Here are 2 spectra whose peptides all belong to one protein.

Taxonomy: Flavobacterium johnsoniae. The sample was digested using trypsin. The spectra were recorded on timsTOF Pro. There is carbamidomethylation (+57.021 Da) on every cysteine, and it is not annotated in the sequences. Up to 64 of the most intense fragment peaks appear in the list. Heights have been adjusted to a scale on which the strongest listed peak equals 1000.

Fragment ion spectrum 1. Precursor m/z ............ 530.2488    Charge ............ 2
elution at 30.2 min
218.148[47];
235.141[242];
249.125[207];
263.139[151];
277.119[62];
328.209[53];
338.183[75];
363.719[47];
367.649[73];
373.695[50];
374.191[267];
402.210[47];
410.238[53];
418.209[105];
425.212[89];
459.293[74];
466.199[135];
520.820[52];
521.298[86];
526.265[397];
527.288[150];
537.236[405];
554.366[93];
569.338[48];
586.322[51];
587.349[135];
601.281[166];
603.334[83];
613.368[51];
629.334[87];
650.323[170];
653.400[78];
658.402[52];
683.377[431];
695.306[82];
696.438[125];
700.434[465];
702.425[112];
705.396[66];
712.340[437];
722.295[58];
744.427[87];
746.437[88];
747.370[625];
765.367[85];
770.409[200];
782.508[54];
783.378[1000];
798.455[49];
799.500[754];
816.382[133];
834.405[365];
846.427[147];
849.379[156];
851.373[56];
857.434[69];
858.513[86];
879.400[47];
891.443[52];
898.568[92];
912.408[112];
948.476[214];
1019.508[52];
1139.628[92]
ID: FEAWTSYR
Chance of being right: 0.99
What each peak is:
249.13,a2
277.12,b2
338.18,y2
425.21,y3
526.27,y4
695.31,y5-NH3
712.34,y5
765.37,y6-H2O
783.38,y6
912.41,y7

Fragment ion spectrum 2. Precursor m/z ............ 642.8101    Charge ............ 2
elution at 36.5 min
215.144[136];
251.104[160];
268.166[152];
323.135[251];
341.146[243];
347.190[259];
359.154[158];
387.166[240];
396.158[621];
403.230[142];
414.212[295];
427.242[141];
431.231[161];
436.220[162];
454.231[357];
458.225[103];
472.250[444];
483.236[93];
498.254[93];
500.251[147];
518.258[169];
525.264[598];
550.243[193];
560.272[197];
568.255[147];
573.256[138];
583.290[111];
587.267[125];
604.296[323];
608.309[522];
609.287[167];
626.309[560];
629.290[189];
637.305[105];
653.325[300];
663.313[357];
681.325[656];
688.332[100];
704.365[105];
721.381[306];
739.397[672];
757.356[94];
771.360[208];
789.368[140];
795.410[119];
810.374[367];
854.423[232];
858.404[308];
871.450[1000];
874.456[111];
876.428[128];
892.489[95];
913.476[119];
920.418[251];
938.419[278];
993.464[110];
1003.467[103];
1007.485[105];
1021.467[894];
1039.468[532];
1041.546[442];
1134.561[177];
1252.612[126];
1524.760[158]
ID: YSYPGIEQTLN
Chance of being right: 0.99
What each peak is:
251.10,b2
268.17,internal PGI
341.15,internal EQT-H2O
347.19,y3
359.15,internal EQT
396.16,b3-H2O
431.23,internal YPGI
458.23,y4-NH3
525.26,internal PGIEQ
587.27,y5-NH3
604.30,y5
653.33,a6
663.31,b6-H2O
681.33,b6
810.37,b7
854.42,y8-NH3
871.45,y8
920.42,b8-H2O
938.42,b8
1021.47,b9-H2O
1039.47,b9
1134.56,b10-H2O

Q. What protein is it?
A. Starch-binding associating with outer membrane (SAMN05444388_103394, A0A1M5LA70).

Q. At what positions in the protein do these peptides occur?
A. FEAWTSYR (422-429), YSYPGIEQTLN (453-463).

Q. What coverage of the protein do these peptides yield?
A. The peptides cover 19 of the 488 residues, i.e. 4%.